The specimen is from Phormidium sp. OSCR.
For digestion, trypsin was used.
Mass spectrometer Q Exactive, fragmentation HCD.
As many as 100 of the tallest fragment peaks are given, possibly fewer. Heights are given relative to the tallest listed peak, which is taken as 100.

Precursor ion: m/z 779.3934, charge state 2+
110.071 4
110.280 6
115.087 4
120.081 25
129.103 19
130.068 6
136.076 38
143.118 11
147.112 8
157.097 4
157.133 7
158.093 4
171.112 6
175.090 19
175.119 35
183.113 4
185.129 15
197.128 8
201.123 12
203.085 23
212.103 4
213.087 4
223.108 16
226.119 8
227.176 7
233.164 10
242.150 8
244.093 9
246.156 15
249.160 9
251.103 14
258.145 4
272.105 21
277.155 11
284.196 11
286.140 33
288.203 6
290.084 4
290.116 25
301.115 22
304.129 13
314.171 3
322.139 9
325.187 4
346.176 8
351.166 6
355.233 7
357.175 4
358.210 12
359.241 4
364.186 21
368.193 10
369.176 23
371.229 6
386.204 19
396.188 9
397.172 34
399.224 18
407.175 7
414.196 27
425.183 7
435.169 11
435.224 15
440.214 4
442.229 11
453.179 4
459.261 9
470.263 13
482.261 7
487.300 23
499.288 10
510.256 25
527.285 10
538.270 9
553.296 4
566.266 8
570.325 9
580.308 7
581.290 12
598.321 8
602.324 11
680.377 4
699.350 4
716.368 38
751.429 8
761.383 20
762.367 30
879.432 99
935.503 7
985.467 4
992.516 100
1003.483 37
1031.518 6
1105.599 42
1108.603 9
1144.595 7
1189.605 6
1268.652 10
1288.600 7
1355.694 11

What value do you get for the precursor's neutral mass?
The value is 1556.772 Da, the product of (m/z − 1.00728) and 2.

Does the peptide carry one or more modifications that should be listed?
Negative.

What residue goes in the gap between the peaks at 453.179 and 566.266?
The residue matching the gap of 113.087 is leucine or isoleucine (L/I), residue mass 113.084.

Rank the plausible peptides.
* MASYLLYNDQLAR [99%]

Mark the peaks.
y1 at 175.119; y2 at 246.156; y3 at 359.241; y4 at 487.300; y5 at 602.324; y6 at 716.368; y7 at 879.432; y7(2+) at 440.214; y8 at 992.516; y9 at 1105.599; y9(2+) at 553.296; y10 at 1268.652; y11 at 1355.694; b2 at 203.085; b3 at 290.116; b4 at 453.179; b5 at 566.266; y1-NH3 at 158.093; y6-NH3 at 699.350; b3-H2O at 272.105; b4-H2O at 435.169; a2 at 175.090; a4 at 425.183; a5 at 538.270; internal-LA-CO at 157.133; internal-LA at 185.129; internal-SY-CO at 223.108; internal-LL at 227.176; internal-QL at 242.150; internal-DQ at 244.093; internal-YL-CO at 249.160; internal-SY at 251.103; internal-YL at 277.155; internal-ASY-H2O at 304.129; internal-ASY at 322.139; internal-SYL-H2O at 346.176; internal-DQL at 357.175; internal-SYL at 364.186; internal-ASYL at 435.224; imm. Y at 136.076